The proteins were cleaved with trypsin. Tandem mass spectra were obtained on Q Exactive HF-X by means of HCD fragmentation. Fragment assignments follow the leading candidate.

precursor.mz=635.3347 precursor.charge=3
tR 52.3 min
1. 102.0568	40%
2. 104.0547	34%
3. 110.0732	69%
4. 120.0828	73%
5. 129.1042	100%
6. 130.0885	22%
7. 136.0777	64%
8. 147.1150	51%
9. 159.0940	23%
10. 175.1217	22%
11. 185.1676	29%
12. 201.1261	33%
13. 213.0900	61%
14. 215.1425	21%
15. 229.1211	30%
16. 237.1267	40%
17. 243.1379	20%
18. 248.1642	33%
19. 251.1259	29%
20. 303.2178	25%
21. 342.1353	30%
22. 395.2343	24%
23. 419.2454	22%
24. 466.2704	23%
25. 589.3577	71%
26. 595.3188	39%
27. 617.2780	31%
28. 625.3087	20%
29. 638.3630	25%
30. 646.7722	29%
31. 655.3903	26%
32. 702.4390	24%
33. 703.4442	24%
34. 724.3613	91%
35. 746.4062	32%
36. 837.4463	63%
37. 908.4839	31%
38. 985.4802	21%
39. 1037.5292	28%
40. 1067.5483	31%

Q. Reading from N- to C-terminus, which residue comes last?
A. Lysine [K].

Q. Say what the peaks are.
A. y1 = 147.12, y2 = 248.16, y3 = 395.23, y4 = 466.27, y5 = 595.32, y6 = 724.36, y7 = 837.45, y8 = 908.48, y9 = 1037.53, y11^2 = 625.31, b6 = 655.39, b10 = 1067.55, y1-H2O = 129.10, y1-NH3 = 130.09, b6-NH3 = 638.36, internal PDE = 342.14, imm(E) = 102.06, imm(F) = 120.08

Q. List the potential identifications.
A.
1. LKELGNPDEALEEAFTK, probability 98%

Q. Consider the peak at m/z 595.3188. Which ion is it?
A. m/z 595.3188: y5, the last 5 residues (EAFTK), charge 1+.

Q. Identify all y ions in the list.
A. y1, y2, y3, y4, y5, y6, y7, y8, y9 and y11.

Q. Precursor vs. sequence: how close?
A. From the calculated m/z, 635.3264, an error of +13.0 ppm follows.